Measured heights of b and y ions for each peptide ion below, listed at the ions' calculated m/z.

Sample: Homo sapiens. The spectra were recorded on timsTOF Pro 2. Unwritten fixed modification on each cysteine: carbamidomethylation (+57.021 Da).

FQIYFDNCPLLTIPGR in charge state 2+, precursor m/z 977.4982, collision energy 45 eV
232.140 (2959) [y2] 276.134 (5742) [b2]
329.193 (7129) [y3] 389.218 (6948) [b3]
442.277 (5293) [y4] 543.325 (4080) [y5]
552.282 (7085) [b4] 656.409 (5518) [y6]
699.350 (2915) [b5] 769.493 (2063) [y7]
814.377 (3005) [b6] 866.546 (10000) [y8]
928.420 (3093) [b7] 1026.576 (5200) [y9]
1088.451 (3093) [b8] 1140.619 (4080) [y10]
1255.646 (5156) [y11] 1298.587 (2422) [b10]
1402.715 (2825) [y12] 1411.672 (2690) [b11]
1512.719 (2152) [b12] 1565.778 (3677) [y13]

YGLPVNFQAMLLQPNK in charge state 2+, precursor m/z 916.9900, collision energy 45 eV
221.092 (4263) [b2] 261.156 (3018) [y2]
334.176 (2262) [b3] 358.208 (10000) [y3]
431.229 (2722) [b4] 486.267 (4983) [y4]
530.297 (2983) [b5] 599.351 (3540) [y5]
644.340 (4197) [b6] 712.435 (3540) [y6]
791.409 (3081) [b7] 843.476 (3247) [y7]
914.513 (6426) [y8] 919.467 (2559) [b8]
990.504 (1541) [b9] 1042.571 (1738) [y9]
1121.545 (2229) [b10] 1189.640 (3376) [y10]
1234.629 (2983) [b11] 1303.683 (3279) [y11]
1347.713 (1016) [b12] 1402.751 (1410) [y12]
1475.771 (2065) [b13] 1499.804 (787) [y13]

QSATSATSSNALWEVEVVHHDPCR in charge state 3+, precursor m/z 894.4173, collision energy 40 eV
432.202 (3689) [y3] 475.215 (2913) [b5]
547.229 (1796) [y4] 647.299 (2864) [b7]
688.822 (10000) [y11++] 821.347 (1407) [y6]
838.404 (3884) [y13++] 920.416 (4709) [y7]
974.460 (5049) [y16++] 1017.976 (4126) [y17++]
1019.484 (4272) [y8] 1068.500 (4563) [y18++]
1104.019 (2671) [y19++] 1147.535 (4370) [y20++]
1148.527 (3738) [y9] 1198.058 (2622) [y21++]
1233.577 (5483) [y22++] 1305.607 (3301) [b13]

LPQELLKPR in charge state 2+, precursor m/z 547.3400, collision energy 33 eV
400.267 (10000) [y3] 513.351 (7764) [y4]
626.435 (8472) [y5] 755.477 (6470) [y6]
883.536 (7764) [y7]

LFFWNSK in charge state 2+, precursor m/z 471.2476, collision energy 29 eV
234.145 (7007) [y2] 348.188 (8916) [y3]
408.228 (2612) [b3] 534.267 (3884) [y4]
681.336 (10000) [y5] 795.382 (2803) [b6]
828.404 (7451) [y6]

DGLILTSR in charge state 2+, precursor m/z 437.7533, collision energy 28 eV
262.151 (3992) [y2] 286.140 (4553) [b3]
363.199 (4702) [y3] 399.224 (1791) [b4]
476.283 (8843) [y4] 589.367 (10000) [y5]
702.451 (3469) [y6] 759.472 (4216) [y7]

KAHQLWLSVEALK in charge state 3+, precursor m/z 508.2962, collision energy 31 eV
260.197 (3435) [y2] 331.234 (2944) [y3]
337.198 (5737) [b3] 382.714 (3132) [b6++]
439.256 (4265) [b7++] 460.277 (6641) [y4]
465.257 (1812) [b4] 482.772 (4453) [b8++]
559.345 (8604) [y5] 578.341 (6416) [b5]
596.827 (2754) [b10++] 646.377 (10000) [y6]
662.375 (1925) [y11++] 697.893 (5850) [y12++]
759.461 (9624) [y7] 764.420 (4680) [b6]
877.504 (3472) [b7] 945.540 (2605) [y8]
1063.605 (868) [b9] 1186.683 (340) [y10]